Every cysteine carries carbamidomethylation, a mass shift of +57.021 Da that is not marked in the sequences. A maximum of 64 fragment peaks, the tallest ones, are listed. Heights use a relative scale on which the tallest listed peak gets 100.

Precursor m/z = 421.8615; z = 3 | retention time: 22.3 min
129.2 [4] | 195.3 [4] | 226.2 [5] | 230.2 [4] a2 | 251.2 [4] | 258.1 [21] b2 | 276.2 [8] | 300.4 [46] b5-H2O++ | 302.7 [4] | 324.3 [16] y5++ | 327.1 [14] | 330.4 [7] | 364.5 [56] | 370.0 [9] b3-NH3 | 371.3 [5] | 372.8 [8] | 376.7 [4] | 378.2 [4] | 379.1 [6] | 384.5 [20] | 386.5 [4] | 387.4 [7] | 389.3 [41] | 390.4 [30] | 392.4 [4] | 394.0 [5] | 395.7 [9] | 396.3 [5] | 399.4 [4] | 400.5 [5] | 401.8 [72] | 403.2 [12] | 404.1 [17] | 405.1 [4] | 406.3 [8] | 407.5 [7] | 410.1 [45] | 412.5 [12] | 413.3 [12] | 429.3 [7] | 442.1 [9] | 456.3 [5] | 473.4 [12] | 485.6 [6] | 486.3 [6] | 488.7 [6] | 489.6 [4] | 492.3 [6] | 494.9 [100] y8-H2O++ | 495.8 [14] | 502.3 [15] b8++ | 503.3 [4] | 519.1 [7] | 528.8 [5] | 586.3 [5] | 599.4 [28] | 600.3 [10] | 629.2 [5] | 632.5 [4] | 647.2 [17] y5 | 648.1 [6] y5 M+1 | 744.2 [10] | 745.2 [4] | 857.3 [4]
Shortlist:
* QEETEKEENK (0.98)
PTMs: none
Elemental formula: C50H82N14O24
Calculated mass: 1262.5626 Da
Share of listed intensity explained: 28%
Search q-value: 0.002
From protein: Hornerin (HRNR, Q86YZ3)
Protein positions: 112-121
Organism: Homo sapiens
Specificity: one end was not made by the enzyme

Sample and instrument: organism=Mus musculus. The study characterises GATD3A, an evolutionarily conserved mitochondrial matrix deglycase, and its interaction partners. This dataset holds anti-FLAG co-immunoprecipitations of endogenously FLAG-tagged GATD3A from mouse heart left ventricular mitochondria, in three replicate experiments without a control group. Experimental condition: strain: C57BL/6J; material: heart left ventricle mitochondria; genotype: Gatd3a FLAG knock-in (homozygous); extract: anti-FLAG co-immunoprecipitation of GATD3A. Enzymatic digestion was performed using trypsin. Acquisition: CID on Orbitrap Fusion Lumos. The fragment scans are low resolution (about ±0.5 m/z).